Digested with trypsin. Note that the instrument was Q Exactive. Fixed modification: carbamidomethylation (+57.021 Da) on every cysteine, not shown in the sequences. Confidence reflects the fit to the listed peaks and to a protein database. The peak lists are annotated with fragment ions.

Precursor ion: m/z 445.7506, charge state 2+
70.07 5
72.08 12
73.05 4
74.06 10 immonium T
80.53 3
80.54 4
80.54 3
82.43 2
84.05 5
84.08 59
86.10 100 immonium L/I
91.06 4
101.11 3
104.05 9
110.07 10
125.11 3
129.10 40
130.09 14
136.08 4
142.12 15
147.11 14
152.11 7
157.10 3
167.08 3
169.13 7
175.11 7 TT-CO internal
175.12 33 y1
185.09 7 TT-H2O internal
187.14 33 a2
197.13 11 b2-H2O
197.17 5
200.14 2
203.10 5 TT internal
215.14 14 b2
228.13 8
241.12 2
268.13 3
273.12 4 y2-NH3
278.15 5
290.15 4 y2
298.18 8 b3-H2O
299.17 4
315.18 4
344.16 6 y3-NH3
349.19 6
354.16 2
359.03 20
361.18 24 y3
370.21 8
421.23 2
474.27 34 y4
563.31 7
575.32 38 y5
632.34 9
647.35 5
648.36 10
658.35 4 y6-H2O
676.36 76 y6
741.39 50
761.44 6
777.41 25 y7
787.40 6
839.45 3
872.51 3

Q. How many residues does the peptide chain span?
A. 8 residues.

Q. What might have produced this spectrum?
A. LTTTLADR
Match confidence: 99%

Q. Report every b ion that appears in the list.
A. b2.